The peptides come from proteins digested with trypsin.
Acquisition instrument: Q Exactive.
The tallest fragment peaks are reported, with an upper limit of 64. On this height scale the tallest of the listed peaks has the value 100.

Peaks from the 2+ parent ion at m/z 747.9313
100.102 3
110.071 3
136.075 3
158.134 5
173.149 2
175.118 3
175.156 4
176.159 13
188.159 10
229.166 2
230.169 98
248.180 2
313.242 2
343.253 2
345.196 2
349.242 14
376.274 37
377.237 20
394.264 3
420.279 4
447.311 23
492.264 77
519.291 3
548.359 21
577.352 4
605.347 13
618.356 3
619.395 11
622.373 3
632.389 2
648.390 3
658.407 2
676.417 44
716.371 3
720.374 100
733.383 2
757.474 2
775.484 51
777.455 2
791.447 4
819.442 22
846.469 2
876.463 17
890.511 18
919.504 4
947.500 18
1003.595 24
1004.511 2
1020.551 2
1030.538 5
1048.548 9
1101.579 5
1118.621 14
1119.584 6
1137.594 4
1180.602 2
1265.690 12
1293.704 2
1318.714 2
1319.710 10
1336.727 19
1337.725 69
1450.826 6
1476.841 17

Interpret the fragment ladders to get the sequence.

The precursor sits at m/z 747.9313 with charge 2+, so the neutral mass is 1493.848 Da.

y-ion ladder, read starting at the C-terminus, from H2O plus a proton (19.018):
y1 376.274: +357.256 = K(+229.16)
y2 447.311: +71.037 = A
y3 548.359: +101.048 = T
y4 619.395: +71.036 = A
y5 676.417: +57.022 = G
y6 775.484: +99.067 = V
y7 890.511: +115.027 = D
y8 1003.595: +113.084 = L/I
y9 1118.621: +115.026 = D
MH+ exceeds the last y ion by 376.23, corresponding to F with the terminal +229.16

b ladder as read from the N-terminus, with a proton (1.007) as the base:
b1 377.237: +376.230 = F with the terminal +229.16
b2 492.264: +115.027 = D
b3 605.347: +113.083 = L/I
b4 720.374: +115.027 = D
b5 819.442: +99.068 = V
b6 876.463: +57.021 = G
b7 947.500: +71.037 = A
b8 1048.548: +101.048 = T
b9 1119.584: +71.036 = A
Interval from the last b ion to the full peptide (MH+ less H2O): 357.26 = K(+229.16)

Answer: the peptide is (+229.16)-FDLDVGATAK(+229.16), with calculated mass 1493.850 Da. Note that the steps do not separate L from I.

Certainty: very strong, 99%
Identified fragments:
230.169	tag ion
349.242	a1+
376.274	y1+
377.237	b1+
447.311	y2+
492.264	b2+
548.359	y3+
577.352	a3+
605.347	b3+
619.395	y4+
658.407	y5-H2O+
676.417	y5+
720.374	b4+
757.474	y6-H2O+
775.484	y6+
791.447	a5+
819.442	b5+
876.463	b6+
890.511	y7+
919.504	a7+
947.500	b7+
1003.595	y8+
1020.551	a8+
1030.538	b8-H2O+
1048.548	b8+
1101.579	b9-H2O+
1118.621	y9+
1119.584	b9+